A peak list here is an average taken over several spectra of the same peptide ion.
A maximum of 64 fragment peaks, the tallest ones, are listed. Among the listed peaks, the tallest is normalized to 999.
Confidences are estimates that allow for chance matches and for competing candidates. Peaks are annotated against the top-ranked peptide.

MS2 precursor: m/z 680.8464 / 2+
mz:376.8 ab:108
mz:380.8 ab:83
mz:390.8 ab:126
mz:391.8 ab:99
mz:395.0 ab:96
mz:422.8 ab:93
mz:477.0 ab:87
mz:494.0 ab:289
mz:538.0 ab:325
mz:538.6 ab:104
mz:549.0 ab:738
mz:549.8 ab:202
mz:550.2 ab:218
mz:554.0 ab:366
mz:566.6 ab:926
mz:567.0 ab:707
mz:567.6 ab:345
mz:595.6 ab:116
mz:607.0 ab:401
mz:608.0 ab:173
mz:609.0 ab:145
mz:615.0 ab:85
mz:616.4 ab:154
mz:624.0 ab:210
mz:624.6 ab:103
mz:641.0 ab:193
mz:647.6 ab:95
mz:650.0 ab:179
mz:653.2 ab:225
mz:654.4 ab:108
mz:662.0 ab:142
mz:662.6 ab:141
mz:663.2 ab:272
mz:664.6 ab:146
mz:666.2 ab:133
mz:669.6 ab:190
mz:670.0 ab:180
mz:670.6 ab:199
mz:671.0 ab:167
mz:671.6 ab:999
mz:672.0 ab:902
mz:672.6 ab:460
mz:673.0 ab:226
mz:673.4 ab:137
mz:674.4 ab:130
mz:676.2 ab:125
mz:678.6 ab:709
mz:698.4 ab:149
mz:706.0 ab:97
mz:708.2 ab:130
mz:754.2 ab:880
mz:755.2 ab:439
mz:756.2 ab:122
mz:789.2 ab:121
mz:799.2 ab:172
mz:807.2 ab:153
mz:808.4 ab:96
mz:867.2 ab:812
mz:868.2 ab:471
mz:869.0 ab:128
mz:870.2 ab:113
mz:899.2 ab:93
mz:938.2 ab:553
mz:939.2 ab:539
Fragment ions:
390.8: y3
395.0: a4
422.8: b4
494.0: b5
538.0: y9++
554.0: y4
566.6: y10++
607.0: b6
608.0: b6 isotope
653.2: y5
671.6: parent-H2O++
708.2: b7
754.2: y6
755.2: y6 isotope
789.2: b8-H2O
807.2: b8
867.2: y7
868.2: y7 isotope
938.2: y8
Sequence: IDGHAITVYSER
Conf.: very strong, 99%
Molecular formula: C59H93N17O20 | Intensity explained: 43% | Backbone bonds with an ion: 8 of 11 | Protein's organism: Danio rerio

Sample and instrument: The sample originates from Danio rerio. Precursors were fragmented using CID. Low-resolution MS/MS; allow 0.5 m/z on fragment masses.